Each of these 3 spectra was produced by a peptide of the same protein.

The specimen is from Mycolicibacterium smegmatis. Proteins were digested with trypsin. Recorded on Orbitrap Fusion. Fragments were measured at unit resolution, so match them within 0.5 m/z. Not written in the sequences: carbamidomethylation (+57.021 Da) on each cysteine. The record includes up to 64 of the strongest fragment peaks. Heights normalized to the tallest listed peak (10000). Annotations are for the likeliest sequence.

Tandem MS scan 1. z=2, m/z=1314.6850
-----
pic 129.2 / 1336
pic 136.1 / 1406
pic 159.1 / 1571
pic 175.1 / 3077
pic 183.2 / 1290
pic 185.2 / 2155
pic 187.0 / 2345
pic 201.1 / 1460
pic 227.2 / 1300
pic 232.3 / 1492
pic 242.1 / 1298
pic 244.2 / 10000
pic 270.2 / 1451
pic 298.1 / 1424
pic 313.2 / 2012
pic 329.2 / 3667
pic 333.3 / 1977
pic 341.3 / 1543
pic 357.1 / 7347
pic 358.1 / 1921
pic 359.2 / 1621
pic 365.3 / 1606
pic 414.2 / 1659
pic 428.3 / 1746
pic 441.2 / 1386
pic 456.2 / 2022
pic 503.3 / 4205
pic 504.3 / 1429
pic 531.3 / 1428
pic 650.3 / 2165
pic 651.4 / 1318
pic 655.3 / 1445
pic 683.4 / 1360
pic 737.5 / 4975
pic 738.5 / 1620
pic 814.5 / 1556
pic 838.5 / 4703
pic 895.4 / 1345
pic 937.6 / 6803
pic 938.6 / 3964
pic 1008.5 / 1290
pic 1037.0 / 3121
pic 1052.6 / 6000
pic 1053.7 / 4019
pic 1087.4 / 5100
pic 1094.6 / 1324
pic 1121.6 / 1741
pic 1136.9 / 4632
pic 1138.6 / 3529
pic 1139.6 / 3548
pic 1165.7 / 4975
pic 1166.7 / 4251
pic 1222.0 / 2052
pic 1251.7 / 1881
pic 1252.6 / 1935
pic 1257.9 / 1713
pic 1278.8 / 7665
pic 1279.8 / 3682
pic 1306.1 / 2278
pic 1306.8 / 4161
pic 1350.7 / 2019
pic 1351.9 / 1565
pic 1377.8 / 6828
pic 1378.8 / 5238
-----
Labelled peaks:
- 159.1: a2
- 175.1: y1
- 187.0: b2
- 232.3: y2
- 244.2: b3
- 333.3: y3
- 357.1: b4
- 358.1: b4 iso1
- 428.3: a5 or y4-H2O
- 456.2: b5
- 503.3: y5
- 504.3: y5 iso1
- 650.3: y6
- 737.5: y7
- 738.5: y7 iso1
- 814.5: y15 2+
- 838.5: y8
- 937.6: y9
- 938.6: y9 iso1
- 1037.0: y20 2+
- 1052.6: y10
- 1053.7: y10 iso1
- 1087.4: y21 2+
- 1121.6: b12-NH3
- 1136.9: y22 2+
- 1138.6: b12
- 1165.7: y11
- 1166.7: y11 iso1
- 1251.7: b13
- 1278.8: y12
- 1279.8: y12 iso1
- 1350.7: b14
- 1351.9: b14 iso1
- 1377.8: y13
- 1378.8: y13 iso1
Suggested sequence: DAGLVTGGTDNHIVLLDVTSFGLTGR, confident

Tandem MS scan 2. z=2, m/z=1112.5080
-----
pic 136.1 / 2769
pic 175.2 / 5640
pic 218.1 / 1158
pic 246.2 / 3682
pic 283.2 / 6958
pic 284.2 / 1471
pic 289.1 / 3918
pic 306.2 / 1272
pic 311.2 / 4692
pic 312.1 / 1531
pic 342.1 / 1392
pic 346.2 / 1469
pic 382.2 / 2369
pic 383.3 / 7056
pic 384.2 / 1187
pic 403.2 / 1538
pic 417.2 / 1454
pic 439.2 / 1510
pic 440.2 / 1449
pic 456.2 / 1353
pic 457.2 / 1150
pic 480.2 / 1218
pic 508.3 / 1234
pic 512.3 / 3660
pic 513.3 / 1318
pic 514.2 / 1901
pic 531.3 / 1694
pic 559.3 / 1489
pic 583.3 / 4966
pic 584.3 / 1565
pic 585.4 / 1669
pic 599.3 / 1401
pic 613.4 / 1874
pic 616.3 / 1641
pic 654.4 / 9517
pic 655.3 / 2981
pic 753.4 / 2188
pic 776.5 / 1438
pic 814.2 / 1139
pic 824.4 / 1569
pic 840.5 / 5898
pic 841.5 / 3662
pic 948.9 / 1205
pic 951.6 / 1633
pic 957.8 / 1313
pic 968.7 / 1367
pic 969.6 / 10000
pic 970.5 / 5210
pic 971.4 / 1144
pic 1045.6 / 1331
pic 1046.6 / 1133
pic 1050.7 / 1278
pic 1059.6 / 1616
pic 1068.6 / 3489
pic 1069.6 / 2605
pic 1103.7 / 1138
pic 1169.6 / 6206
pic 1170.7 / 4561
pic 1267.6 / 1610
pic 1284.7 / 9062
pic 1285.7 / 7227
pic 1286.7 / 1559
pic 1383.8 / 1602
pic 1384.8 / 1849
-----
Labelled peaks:
- 136.1: Imm-Y
- 175.2: y1
- 246.2: y2
- 283.2: a2
- 311.2: b2
- 382.2: b3
- 383.3: y3
- 384.2: y3 iso1
- 439.2: b4
- 512.3: y4
- 513.3: y4 iso1
- 583.3: y5
- 584.3: y5 iso1
- 585.4: y11 2+
- 599.3: b5
- 654.4: y6
- 655.3: y6 iso1
- 753.4: y7
- 824.4: b7-NH3
- 840.5: y8
- 951.6: y9-H2O
- 969.6: y9
- 970.5: y9 iso1
- 1068.6: y10
- 1069.6: y10 iso1
- 1103.7: p-H2O 2+
- 1169.6: y11
- 1170.7: y11 iso1
- 1284.7: y12
- 1285.7: y12 iso1
- 1383.8: y13
- 1384.8: b12
Suggested sequence: FYAGCQNVDTVESVAAEHAR, confident

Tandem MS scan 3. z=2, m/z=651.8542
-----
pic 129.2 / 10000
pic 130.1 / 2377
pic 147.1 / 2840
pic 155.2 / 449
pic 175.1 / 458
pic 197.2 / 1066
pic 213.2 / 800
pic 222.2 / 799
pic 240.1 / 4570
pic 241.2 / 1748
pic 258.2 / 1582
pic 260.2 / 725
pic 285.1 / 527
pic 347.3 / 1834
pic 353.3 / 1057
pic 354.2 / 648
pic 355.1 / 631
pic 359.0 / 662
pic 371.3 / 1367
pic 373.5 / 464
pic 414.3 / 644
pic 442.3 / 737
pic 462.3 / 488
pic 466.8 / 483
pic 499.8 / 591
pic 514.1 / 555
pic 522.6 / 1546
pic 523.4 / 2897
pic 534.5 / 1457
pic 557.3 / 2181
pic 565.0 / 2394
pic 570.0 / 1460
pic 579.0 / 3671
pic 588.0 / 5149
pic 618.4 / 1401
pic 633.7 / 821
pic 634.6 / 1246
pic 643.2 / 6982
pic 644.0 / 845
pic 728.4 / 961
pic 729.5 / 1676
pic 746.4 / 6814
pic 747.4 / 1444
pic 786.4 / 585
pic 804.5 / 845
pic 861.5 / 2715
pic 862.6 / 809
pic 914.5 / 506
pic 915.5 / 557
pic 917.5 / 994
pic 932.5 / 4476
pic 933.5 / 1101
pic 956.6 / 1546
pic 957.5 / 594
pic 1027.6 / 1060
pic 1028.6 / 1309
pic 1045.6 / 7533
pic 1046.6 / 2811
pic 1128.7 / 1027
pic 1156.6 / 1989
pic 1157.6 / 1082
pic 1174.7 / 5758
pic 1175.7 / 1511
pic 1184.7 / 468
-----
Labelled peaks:
- 129.2: y1-H2O
- 147.1: y1
- 240.1: b2-H2O
- 258.2: b2
- 260.2: y2
- 347.3: y3
- 353.3: b3-H2O
- 371.3: b3
- 414.3: a4
- 442.3: b4
- 462.3: y4
- 466.8: y8 2+
- 523.4: y9 2+
- 557.3: b5
- 579.0: b10 2+ or y10-H2O 2+
- 588.0: y10 2+
- 618.4: y5
- 643.2: p-H2O 2+
- 728.4: y6-H2O
- 729.5: y6-NH3
- 746.4: y6
- 747.4: y6 iso1
- 861.5: y7
- 862.6: y7 iso1
- 914.5: y8-H2O
- 915.5: y8-NH3
- 932.5: y8
- 933.5: y8 iso1
- 956.6: b8
- 957.5: b8 iso1
- 1027.6: y9-H2O
- 1028.6: y9-NH3
- 1045.6: y9
- 1046.6: y9 iso1
- 1156.6: b10
- 1174.7: y10
- 1175.7: y10 iso1
Suggested sequence: KELADQRDSLK, confident

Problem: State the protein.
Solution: Serine hydroxymethyltransferase (glyA, A0R2V7).

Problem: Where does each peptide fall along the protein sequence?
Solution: KELADQRDSLK (48-58), FYAGCQNVDTVESVAAEHAR (91-110), DAGLVTGGTDNHIVLLDVTSFGLTGR (364-389).

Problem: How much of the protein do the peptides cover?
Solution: Residue count: 57 covered of 490 total (12%).